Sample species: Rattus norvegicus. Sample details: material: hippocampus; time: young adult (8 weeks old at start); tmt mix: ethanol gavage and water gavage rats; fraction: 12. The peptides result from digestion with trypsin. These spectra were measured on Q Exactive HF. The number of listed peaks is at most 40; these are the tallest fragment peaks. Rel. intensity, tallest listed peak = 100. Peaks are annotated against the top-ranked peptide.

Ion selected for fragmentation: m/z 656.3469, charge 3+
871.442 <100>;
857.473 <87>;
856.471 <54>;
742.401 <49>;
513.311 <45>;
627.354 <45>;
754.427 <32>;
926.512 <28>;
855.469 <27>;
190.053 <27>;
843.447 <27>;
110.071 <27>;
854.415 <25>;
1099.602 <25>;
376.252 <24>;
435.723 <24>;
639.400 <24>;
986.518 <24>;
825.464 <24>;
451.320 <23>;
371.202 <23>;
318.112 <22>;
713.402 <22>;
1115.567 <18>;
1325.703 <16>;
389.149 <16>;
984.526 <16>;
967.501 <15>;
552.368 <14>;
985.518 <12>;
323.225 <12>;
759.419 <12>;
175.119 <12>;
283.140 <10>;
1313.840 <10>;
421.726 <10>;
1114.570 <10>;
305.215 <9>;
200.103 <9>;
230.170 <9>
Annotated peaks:
y(1) +R: 175.119
y(8): 855.469
b(1) +(+304.21)-A: 376.252
b(2) +H: 513.311
b(3) +N: 627.354
b(4)(2+) +N: 371.202
b(5)(2+) +E: 435.723
H immonium: 110.071
tag ion: 305.215
Likeliest peptide: (+304.21)-AHNNELEPTPGNTLR
Chance of being right: 98%
Modified residues: a TMTpro tag on the N-terminus | Formula: C77[13C]7H136N24[15N]2O28 | Monoisotopic mass: 1966.0193 Da | Intensity explained: 23% | Protein: DNA-directed RNA polymerase subunit (Polr2a, D4A5A6) | Position in protein: 720-734 | Protein's organism: Rattus norvegicus